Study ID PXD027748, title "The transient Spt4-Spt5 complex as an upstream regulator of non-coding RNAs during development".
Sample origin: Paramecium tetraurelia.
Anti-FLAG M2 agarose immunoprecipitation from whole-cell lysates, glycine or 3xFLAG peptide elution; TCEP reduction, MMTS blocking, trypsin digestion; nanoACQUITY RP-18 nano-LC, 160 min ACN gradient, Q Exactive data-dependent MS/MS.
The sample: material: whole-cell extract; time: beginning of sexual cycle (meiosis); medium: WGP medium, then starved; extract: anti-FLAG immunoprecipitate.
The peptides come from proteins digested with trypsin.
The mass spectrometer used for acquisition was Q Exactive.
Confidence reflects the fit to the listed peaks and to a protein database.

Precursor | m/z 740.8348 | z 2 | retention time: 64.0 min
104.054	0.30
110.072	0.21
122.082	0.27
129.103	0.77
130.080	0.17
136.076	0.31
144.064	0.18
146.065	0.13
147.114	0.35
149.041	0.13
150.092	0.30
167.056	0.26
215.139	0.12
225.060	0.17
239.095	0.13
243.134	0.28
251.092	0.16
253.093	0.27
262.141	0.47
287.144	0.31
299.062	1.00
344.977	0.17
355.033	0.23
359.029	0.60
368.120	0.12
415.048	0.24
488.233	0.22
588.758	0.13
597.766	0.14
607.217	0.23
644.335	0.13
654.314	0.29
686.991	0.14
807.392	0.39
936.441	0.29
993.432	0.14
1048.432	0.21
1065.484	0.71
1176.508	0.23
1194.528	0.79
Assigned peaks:
147.11: y1
262.14: y2
488.23: y4
644.34: y5
807.39: y6
936.44: y7
1065.48: y8
1194.53: y9
597.77: y9^2
654.31: y10^2
287.14: b2
993.43: b7
129.10: y1-H2O
1176.51: y9-H2O
588.76: y9-H2O^2
146.07: a1
215.14: IE-CO internal
243.13: IE internal
104.05: immonium M
136.08: immonium Y
Best hit: (ac)-MIEEEYRPEDK
Confidence: 99%
Alternative assignments: none found
Mods: acetylation on the N-terminus | Chemical formula: C63H97N15O24S | Calculated mass: 1479.6552 Da | Cleavages seen: 9 of 10 | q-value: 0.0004 | Precursor neutral mass: 1479.655 Da | Stretches of unproven order: P8-E9